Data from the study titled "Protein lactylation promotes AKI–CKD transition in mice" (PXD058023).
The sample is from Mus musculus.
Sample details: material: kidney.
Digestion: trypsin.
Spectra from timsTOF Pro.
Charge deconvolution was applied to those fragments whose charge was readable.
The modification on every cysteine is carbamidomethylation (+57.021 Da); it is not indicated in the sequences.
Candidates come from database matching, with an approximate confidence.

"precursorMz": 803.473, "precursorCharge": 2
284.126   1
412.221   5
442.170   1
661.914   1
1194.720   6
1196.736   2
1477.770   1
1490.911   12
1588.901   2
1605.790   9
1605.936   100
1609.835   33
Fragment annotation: 1194.720 -> y10+; 661.914 -> y11++ +K; 1490.911 -> y13+ +PA; 284.126 -> b3+ +DPA; 412.221 -> b4+ +K; 1605.936 -> parent+
Plausible peptides:
1) DPAKPVVAQK(+86.04)TPIR, probability 35%